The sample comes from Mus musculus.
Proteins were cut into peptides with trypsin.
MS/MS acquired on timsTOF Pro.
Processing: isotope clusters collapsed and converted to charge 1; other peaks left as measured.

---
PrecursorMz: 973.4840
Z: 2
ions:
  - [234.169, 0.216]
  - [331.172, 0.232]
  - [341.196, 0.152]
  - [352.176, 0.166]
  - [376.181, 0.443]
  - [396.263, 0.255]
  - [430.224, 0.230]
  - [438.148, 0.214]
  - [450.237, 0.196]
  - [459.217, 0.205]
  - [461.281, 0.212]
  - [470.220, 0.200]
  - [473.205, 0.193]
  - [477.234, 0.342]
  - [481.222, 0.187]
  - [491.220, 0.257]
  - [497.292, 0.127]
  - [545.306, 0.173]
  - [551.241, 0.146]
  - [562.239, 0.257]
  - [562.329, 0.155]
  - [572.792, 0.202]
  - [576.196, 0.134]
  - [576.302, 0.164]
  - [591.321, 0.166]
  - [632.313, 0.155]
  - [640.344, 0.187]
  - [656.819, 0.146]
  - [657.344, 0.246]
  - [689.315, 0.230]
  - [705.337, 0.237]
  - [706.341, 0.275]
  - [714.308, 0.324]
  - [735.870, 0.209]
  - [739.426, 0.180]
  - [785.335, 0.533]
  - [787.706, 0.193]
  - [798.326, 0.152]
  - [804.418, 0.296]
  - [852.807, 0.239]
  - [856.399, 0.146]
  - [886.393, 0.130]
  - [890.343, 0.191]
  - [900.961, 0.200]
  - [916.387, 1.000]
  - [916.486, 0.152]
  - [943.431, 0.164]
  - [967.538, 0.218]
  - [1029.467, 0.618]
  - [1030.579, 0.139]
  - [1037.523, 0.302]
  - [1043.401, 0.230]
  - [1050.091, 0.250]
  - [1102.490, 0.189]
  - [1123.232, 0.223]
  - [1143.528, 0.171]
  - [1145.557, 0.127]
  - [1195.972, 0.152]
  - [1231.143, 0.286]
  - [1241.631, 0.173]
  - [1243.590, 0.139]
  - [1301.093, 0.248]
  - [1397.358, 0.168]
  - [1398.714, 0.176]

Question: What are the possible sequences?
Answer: TLDFIDVLLMAEDEHGK
Match probability: 0.99

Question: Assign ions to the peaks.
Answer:
* 341.196 = y3+
* 459.217 = b4-H2O+
* 477.234 = b4+
* 705.337 = b6+
* 714.308 = y6+
* 785.335 = y7+
* 804.418 = b7+
* 916.387 = y8+
* 1029.467 = y9+
* 1030.579 = b9+
* 1241.631 = y11+

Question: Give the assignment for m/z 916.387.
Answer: m/z 916.387 is labelled y8+, which refers to the last 8 residues (MAEDEHGK), charge 1+.